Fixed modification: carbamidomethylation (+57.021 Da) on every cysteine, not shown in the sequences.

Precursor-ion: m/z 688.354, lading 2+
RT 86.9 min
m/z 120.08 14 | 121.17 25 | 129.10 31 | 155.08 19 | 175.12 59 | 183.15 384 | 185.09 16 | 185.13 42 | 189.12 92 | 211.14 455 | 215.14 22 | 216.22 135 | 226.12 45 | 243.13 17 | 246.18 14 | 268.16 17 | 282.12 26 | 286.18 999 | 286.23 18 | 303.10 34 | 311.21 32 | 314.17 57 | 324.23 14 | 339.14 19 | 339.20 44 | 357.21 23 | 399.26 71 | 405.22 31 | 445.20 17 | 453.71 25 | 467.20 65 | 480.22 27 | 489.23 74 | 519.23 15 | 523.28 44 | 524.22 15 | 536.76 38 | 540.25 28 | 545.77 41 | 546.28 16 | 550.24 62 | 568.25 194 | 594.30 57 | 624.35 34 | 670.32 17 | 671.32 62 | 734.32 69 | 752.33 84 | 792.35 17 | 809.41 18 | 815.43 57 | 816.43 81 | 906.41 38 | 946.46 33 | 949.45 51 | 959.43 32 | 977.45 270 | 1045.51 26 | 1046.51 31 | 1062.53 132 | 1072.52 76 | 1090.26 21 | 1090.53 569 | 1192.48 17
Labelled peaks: 189.12: y2; 286.18: y3; 399.26: y4; 282.12: b3; 339.14: b4; 467.20: b5; 568.25: b6; 752.33: b8; 906.41: b10; 453.71: b10^2+; 977.45: b11; 489.23: b11^2+; 1090.53: b12; 545.77: b12^2+; 594.30: b13^2+; 268.16: y3-18; 550.24: b6-18; 734.32: b8-18; 959.43: b11-18; 480.22: b11-18^2+; 1072.52: b12-18; 536.76: b12-18^2+; 540.25: a6; 949.45: a11; 1062.53: a12; 155.08: PG internal; 183.15: LP-28 internal; 185.09: PS internal; 185.13: AL internal; 211.14: LP internal; 226.12: PGA internal; 339.20: PGAL internal; 523.28: PSPGAL internal
Best match: GSHGQTPSPGALPLG - near certain
Modified residues: none
Formula: C59H94N18O20
From protein: Synapsin-1 (SYN1, P17600)
Location: 431-445
Species: Homo sapiens
Observed mass: 1374.693 Da
Order taken from the database: G1-H3, P7-S8, P9-G10, L14-G15

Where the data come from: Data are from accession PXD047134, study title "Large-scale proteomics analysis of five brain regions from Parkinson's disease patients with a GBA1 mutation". Sample organism: Homo sapiens. The sample: material: brain tissue; clinical group: idiopathic Parkinson's disease. Protease: trypsin. Acquired on Q Exactive HF with HCD.